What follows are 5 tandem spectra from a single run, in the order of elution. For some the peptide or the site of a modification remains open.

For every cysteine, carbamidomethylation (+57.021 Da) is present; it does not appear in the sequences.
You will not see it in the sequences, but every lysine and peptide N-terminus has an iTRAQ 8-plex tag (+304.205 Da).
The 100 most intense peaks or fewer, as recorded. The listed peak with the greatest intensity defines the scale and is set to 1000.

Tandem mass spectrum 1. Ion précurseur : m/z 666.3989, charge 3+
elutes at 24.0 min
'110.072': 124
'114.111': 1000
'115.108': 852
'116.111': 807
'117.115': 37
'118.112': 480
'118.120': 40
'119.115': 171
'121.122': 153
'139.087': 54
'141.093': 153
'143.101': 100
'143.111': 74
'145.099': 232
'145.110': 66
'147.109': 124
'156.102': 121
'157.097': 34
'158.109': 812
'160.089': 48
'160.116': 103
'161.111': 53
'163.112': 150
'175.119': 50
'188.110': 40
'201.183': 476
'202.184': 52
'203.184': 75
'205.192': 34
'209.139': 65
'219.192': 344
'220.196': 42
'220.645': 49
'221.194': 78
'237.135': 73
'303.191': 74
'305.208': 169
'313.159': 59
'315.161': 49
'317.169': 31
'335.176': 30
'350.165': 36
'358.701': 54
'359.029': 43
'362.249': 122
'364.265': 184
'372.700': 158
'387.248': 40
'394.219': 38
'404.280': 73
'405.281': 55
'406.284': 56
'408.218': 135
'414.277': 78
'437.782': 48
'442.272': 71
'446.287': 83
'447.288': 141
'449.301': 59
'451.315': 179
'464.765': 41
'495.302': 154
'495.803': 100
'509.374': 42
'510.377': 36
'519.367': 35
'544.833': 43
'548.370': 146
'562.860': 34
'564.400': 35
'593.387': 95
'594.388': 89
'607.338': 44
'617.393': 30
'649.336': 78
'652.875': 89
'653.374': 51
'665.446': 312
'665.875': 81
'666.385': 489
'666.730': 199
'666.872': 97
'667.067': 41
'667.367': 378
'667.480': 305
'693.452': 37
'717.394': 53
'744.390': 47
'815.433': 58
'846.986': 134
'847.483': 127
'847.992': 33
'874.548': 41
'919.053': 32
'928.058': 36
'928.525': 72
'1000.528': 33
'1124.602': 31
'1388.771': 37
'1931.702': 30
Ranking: {"HKDVTDELK": "90%"}
Mass error: +1.4 ppm
Backbone bonds with an ion: 7 of 8
Protein's organism: Penaeus vannamei
Matched peaks:
451.32  y1
564.40  y2
693.45  y3
442.27  b1
437.78  b2^2
495.30  b3^2
544.83  b4^2
652.88  b6^2
717.39  b7^2
414.28  a1
110.07  immonium H
114.11  reporter
115.11  reporter
116.11  reporter
117.12  reporter
118.11  reporter
118.12  reporter
119.12  reporter
121.12  reporter
495.80  b3^2 iso1
653.37  b6^2 iso1

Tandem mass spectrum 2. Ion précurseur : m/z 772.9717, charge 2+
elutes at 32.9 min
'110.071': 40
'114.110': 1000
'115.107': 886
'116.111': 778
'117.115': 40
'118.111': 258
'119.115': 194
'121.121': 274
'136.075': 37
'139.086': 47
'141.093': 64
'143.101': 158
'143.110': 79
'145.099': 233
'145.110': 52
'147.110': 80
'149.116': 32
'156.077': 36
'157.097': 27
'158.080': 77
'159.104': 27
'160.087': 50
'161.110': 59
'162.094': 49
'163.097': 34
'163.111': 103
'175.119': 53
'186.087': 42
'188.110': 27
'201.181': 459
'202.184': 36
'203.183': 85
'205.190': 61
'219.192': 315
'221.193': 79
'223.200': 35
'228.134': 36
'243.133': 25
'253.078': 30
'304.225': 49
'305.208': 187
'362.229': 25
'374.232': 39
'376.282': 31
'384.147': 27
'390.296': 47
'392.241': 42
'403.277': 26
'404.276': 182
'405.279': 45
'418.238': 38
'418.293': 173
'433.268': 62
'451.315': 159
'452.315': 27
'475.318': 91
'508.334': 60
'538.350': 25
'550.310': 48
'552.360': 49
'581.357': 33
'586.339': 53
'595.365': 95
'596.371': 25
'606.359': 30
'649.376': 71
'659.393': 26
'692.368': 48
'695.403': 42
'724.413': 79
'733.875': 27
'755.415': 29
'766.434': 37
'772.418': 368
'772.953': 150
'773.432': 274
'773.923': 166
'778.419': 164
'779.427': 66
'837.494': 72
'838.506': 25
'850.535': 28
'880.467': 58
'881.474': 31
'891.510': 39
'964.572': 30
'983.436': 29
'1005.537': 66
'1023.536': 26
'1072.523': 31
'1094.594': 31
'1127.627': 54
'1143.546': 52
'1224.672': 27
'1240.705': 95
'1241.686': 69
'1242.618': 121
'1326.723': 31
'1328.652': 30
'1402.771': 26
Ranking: {"IYNANITK": "85%"}
Mass error: +6.8 ppm
Backbone bonds with an ion: 7 of 7
Matched peaks:
451.32  y1
552.36  y2
850.54  y5
964.57  y6
1127.63  y7
418.29  b1
581.36  b2
695.40  b3
766.43  b4
880.47  b5
1094.59  b7
390.30  a1
136.08  immonium Y
305.21  tag ion
114.11  reporter
115.11  reporter
116.11  reporter
117.12  reporter
118.11  reporter
119.12  reporter
121.12  reporter
452.32  y1 iso1
881.47  b5 iso1

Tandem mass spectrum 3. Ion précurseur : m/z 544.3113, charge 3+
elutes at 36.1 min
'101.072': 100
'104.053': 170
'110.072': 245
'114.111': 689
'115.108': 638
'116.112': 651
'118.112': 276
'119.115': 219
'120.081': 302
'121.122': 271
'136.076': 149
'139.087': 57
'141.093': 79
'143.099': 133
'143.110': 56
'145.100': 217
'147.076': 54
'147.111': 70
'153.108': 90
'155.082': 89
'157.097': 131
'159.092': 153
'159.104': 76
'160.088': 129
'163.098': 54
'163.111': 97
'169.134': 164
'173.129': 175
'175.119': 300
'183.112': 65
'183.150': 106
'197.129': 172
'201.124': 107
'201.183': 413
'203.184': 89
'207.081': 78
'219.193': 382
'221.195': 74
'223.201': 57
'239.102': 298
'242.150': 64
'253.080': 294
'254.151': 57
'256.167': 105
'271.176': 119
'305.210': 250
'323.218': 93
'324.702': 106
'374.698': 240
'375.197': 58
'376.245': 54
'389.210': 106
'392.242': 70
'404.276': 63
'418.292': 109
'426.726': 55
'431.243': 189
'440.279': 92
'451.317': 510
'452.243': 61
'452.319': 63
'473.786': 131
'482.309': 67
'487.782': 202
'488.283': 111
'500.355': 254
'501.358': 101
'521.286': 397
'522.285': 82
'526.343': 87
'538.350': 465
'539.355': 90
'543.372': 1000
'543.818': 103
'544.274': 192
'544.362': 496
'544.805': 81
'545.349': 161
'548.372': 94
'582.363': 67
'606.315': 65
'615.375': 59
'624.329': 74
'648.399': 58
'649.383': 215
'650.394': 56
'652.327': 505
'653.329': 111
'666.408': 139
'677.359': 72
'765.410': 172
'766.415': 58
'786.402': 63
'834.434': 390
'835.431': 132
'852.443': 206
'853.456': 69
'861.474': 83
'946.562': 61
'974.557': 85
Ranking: {"SEMLSLQSK": "99%"}
Mass error: -6.2 ppm
Backbone bonds with an ion: 8 of 8
Protein's organism: Penaeus vannamei
Matched peaks:
451.32  y1
538.35  y2
666.41  y3
392.24  b1
521.29  b2
652.33  b3
765.41  b4
852.44  b5
648.40  y3-18
649.38  y3-17
324.70  y3-18^2
834.43  b5-18
624.33  a3
101.07  immonium Q
104.05  immonium M
305.21  tag ion
114.11  reporter
115.11  reporter
116.11  reporter
118.11  reporter
119.12  reporter
121.12  reporter
452.32  y1 iso1
522.29  b2 iso1
539.36  y2 iso1
653.33  b3 iso1
766.42  b4 iso1
835.43  b5-18 iso1

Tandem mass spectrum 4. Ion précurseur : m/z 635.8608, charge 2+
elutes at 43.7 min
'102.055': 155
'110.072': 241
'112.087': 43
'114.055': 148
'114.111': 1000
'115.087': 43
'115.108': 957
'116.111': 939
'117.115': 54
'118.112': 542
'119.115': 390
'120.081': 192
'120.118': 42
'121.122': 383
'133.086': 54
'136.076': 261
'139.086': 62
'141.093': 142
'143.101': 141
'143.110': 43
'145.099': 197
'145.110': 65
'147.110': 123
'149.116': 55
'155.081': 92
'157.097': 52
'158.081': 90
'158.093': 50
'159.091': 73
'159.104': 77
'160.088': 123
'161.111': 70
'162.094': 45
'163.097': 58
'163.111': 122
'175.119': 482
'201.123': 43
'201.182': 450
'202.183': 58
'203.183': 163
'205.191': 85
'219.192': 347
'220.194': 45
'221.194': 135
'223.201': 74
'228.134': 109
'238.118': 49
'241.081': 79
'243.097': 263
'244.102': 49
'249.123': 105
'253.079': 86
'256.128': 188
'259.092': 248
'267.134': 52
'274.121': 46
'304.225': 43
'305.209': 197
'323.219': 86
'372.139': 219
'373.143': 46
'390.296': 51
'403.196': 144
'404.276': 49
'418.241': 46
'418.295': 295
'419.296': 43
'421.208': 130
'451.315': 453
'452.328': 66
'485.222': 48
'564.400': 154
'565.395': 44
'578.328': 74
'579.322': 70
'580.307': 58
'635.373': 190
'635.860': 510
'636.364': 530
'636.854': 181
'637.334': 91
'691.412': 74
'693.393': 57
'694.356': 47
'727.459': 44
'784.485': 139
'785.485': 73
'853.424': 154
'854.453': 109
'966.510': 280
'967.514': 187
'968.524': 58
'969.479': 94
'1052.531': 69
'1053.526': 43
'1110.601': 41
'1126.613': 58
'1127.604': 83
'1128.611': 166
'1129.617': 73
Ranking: {"LCIYIER": "35%"}
Matched peaks:
175.12  y1
580.31  y4
693.39  y5
853.42  y6
418.30  b1
578.33  b2
691.41  b3
158.09  y1-17
635.86  prec^2
102.06  immonium E
112.09  immonium R-17
136.08  immonium Y
114.11  reporter
115.11  reporter
116.11  reporter
117.12  reporter
118.11  reporter
119.12  reporter
120.12  reporter
121.12  reporter
419.30  b1 iso1
636.36  prec^2 iso1

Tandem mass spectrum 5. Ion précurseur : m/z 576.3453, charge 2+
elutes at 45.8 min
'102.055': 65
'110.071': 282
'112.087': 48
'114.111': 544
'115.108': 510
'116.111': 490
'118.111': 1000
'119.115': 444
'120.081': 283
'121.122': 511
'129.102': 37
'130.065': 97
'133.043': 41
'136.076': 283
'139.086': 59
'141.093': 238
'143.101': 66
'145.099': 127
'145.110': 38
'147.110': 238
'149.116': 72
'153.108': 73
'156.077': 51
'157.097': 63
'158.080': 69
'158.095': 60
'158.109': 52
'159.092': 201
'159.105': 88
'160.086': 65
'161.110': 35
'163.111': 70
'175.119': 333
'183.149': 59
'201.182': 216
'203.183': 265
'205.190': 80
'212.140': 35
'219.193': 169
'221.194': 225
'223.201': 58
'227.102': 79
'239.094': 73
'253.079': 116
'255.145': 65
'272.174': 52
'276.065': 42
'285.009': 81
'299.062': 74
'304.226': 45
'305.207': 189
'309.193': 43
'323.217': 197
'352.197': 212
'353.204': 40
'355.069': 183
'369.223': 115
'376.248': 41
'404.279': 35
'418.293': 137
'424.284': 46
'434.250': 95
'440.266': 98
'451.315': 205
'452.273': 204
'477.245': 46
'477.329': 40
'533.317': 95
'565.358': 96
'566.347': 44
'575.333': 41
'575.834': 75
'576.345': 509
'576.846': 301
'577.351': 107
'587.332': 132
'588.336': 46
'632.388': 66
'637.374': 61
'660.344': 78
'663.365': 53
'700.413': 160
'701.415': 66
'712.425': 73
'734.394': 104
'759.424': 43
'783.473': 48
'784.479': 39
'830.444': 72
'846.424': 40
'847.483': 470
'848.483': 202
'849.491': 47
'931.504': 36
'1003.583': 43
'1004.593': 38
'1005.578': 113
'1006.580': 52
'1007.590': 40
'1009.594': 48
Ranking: {"FIFAPPR": "80%"}
Matched peaks:
175.12  y1
272.17  y2
369.22  y3
440.27  y4
587.33  y5
700.41  y6
452.27  b1
565.36  b2
712.43  b3
783.47  b4
158.10  y1-17
255.15  y2-17
352.20  y3-17
424.28  a1
576.35  prec^2
112.09  immonium R-17
114.11  reporter
115.11  reporter
116.11  reporter
118.11  reporter
119.12  reporter
121.12  reporter
576.85  prec^2 iso1
577.35  prec^2 iso2
588.34  y5 iso1
701.42  y6 iso1
784.48  b4 iso1

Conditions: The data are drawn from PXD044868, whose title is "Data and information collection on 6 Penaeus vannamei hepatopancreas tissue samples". Derived from Penaeus vannamei. Sample details: material: hepatopancreas; treatment: white spot syndrome virus infection; time: 12 h post infection. Protein digestion was performed with trypsin. These spectra were measured on Q Exactive HF.